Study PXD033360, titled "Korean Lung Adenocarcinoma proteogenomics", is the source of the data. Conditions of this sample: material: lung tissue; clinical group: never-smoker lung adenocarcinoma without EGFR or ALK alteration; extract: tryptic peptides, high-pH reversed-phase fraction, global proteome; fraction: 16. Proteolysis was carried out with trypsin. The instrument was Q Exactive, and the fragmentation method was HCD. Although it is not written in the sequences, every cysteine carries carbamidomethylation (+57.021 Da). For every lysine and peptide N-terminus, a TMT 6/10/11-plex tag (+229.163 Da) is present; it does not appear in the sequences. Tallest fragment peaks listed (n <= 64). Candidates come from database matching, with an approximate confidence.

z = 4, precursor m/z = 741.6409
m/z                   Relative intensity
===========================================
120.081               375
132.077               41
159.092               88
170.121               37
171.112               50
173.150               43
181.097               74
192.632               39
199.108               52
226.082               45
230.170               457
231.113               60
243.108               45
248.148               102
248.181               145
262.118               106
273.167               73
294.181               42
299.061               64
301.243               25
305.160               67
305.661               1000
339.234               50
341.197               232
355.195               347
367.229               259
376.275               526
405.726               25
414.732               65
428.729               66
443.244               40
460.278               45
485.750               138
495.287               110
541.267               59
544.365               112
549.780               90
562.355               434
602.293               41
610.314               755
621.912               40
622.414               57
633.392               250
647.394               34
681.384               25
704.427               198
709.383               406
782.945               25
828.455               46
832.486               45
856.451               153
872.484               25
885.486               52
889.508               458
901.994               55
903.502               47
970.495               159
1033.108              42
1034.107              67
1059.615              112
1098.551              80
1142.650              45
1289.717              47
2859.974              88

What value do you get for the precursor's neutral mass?
2962.534 Da; that is (m/z − 1.00728) times 4.

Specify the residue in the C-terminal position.
Lysine, i.e. K.

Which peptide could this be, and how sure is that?
HQDVFNQPTLNSFM[Oxidation]GLGQAAWK, probability 90%

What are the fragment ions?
{"F immonium": 120.081, "W immonium": 159.092, "GL internal": 171.112, "PT-18 internal": 181.097, "PT internal": 199.108, "intact tag": 230.170, "NQ internal": 243.108, "b2^2+": 248.148, "FN internal": 262.118, "y2-17^2+": 273.167, "b3^2+": 305.661, "a1": 339.234, "b4^2+": 355.195, "b1": 367.229, "y1": 376.275, "b5^2+": 428.729, "b6^2+": 485.750, "b2": 495.287, "b7-17^2+": 541.267, "b7^2+": 549.780, "y2": 562.355, "b3": 610.314, "y3": 633.392, "a4": 681.384, "y4": 704.427, "b4": 709.383, "a5": 828.455, "y5": 832.486, "b5": 856.451, "y6-17": 872.484, "y6": 889.508, "b6": 970.495, "y8": 1059.615, "b7": 1098.551, "y9-64": 1142.650, "y10-64": 1289.717}

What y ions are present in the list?
y1, y2, y3, y4, y5, y6 and y8.

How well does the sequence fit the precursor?
The mass error is +6.1 ppm, as the calculated m/z is 741.6364.